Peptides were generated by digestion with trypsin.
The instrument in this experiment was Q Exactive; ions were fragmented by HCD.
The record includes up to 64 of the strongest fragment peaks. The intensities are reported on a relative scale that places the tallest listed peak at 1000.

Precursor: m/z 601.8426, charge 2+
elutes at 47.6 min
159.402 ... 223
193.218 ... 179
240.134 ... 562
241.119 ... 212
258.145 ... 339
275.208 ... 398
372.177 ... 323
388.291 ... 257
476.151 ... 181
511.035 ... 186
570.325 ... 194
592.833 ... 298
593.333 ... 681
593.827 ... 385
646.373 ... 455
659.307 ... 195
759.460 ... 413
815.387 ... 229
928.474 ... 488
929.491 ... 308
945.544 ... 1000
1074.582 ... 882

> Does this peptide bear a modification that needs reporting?
No, nothing to report.

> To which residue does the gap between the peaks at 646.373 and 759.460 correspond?
The difference is 113.087, which corresponds to leucine or isoleucine (L/I), residue mass 113.084.

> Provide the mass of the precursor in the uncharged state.
1201.671 Da, which is the difference m/z − 1.00728 multiplied by 2.

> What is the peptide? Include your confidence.
KEWIEEIKK
ID confidence: 99%
Other contenders: -

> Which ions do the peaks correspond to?
| m/z | ion |
|---|---|
| 275.208 | y2 |
| 388.291 | y3 |
| 646.373 | y5 |
| 759.460 | y6 |
| 945.544 | y7 |
| 1074.582 | y8 |
| 258.145 | b2 |
| 815.387 | b6 |
| 928.474 | b7 |
| 240.134 | b2-H2O |
| 241.119 | b2-NH3 |
| 592.833 | precursor-H2O²⁺ |
| 593.333 | precursor-NH3²⁺ |
| 372.177 | IEE internal |

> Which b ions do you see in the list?
b2, b6 and b7.

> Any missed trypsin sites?
Yes, 2; the enzyme did not cut after K1 and K8.

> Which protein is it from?
Aspartyl/glutamyl-tRNA(Asn/Gln) amidotransferase subunit B (gatB, O66766), residues 285 to 293.